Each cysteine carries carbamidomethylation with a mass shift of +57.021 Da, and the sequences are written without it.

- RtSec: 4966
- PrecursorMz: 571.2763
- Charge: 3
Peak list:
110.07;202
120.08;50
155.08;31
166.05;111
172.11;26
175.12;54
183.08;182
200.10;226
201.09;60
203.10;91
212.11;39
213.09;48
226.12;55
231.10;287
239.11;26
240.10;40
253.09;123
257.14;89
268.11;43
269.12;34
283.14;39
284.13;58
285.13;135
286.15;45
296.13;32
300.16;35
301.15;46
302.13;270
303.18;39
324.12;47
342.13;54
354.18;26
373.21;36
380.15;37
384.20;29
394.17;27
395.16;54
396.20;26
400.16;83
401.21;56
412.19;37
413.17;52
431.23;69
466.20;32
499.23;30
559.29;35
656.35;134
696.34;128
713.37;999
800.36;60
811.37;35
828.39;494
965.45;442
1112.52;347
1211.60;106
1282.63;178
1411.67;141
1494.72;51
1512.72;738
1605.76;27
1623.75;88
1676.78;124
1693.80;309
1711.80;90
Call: AQTEAVFHDGPQQQR
Probability: 99%
Mods: none
Elemental formula: C72H110N24O25
Mass error: -0.2 ppm
Explained intensity: 82%
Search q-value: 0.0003
Order not shown by the fragments: A1-Q2
Assignments:
m/z 110.07: immonium H
m/z 120.08: immonium F
m/z 155.08: int GP
m/z 172.11: a2
m/z 175.12: y1
m/z 183.08: b2-NH3
m/z 200.10: b2
m/z 203.10: int TE-CO
m/z 213.09: int TE-H2O
m/z 226.12: int PQ
m/z 231.10: int TE
m/z 253.09: int HD
m/z 257.14: int FH-CO
m/z 283.14: b3-H2O
m/z 284.13: b3-NH3
m/z 285.13: int FH
m/z 286.15: y2-NH3
m/z 301.15: b3
m/z 302.13: int TEA
m/z 303.18: y2
m/z 354.18: int PQQ
m/z 400.16: int FHD
m/z 413.17: b4-NH3
m/z 431.23: y3
m/z 559.29: y4
m/z 656.35: y5
m/z 696.34: y6-NH3
m/z 713.37: y6
m/z 811.37: y7-NH3
m/z 828.39: y7
m/z 965.45: y8
m/z 1112.52: y9
m/z 1211.60: y10
m/z 1282.63: y11
m/z 1411.67: y12
m/z 1494.72: y13-H2O
m/z 1512.72: y13
m/z 1623.75: y14-NH3
m/z 1711.80: prec

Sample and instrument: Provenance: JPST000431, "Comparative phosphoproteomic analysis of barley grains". Digestion was done with trypsin. For these measurements the instrument was TripleTOF 5600.